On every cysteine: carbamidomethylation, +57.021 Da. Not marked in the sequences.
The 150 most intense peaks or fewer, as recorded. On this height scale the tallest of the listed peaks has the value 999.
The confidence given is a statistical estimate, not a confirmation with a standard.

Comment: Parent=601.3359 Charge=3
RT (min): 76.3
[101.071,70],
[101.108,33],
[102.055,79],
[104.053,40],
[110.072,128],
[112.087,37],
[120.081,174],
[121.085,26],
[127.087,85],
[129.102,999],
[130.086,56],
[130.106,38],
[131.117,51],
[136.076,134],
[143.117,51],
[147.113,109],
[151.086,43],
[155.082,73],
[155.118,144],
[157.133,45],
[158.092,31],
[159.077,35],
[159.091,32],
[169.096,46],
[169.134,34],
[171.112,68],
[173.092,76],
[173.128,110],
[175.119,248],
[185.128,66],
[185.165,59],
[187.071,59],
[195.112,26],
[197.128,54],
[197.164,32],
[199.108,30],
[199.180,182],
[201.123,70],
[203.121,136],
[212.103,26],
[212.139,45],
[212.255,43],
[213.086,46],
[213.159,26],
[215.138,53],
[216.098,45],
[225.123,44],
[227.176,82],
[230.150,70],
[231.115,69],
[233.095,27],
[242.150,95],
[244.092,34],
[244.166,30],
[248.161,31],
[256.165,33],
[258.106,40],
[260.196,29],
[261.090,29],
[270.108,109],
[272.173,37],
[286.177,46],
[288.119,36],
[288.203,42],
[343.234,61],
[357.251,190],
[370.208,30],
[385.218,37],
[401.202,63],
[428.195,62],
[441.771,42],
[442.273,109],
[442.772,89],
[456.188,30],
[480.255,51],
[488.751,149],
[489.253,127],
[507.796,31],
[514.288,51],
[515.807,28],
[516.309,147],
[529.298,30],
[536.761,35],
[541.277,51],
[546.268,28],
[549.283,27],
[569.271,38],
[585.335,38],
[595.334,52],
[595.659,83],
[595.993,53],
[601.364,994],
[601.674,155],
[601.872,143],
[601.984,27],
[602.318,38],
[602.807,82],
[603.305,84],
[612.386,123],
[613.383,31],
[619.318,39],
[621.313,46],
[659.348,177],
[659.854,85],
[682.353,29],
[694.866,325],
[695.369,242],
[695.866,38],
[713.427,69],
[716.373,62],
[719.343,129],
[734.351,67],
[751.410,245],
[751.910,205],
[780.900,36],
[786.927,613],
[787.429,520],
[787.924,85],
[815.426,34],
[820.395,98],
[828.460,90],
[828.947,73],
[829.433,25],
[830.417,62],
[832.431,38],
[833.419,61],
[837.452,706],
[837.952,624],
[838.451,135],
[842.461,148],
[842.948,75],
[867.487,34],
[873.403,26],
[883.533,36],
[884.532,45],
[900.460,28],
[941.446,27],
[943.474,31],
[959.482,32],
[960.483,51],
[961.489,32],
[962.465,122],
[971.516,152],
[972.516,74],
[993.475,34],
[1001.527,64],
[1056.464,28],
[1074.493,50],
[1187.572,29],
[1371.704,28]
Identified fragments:
101.108	a1
102.055	immonium E
112.087	immonium R-NH3
136.076	immonium Y
158.092	y1-NH3
175.119	y1
212.139	b2-H2O
230.150	b2
256.165	internal ALA
286.177	internal TAL
480.255	y4
488.751	y8++
489.253	y8++ isotope
546.268	y9++
595.334	parent-H2O+++
595.659	parent-NH3+++
595.993	parent-NH3+++ isotope
659.348	y11++
659.854	y11++ isotope
694.866	y12++
695.369	y12++ isotope
695.866	y12++ 2nd isotope
751.410	y13++
751.910	y13++ isotope
786.927	y14++
787.429	y14++ isotope
787.924	y14++ 2nd isotope
820.395	y7
837.452	y15++
837.952	y15++ isotope
838.451	y15++ 2nd isotope
1074.493	y9-NH3
1187.572	y10-NH3
1371.704	y12-NH3
Possible peptides: {"KTALALLDRPNEYAAR": "99%"}
Modified residues: none | Formula: C79H132N24O24 | Calculated mass: 1800.9846 Da | Precursor error: +0.7 ppm | Intensity explained: 38% | Cleavages seen: 10 of 15 | Observed mass: 1800.986 Da | Order taken from the database: P10-E12, Y13-A15
Likely co-fragmented peptide: LLEGEESRLESGM[Oxidation]QNMSIHTK (4+), giving y1 147.113, b2 227.176, y2 248.161, y3 385.218, y5 585.335, y6 716.373, y7 830.417

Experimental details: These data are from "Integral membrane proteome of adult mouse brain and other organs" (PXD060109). The sample was sourced from Mus musculus. Sample details: genotype: wild type; material: intestine; extract: integral membrane fraction (carbonate-extracted); time: adult. The protease here was trypsin.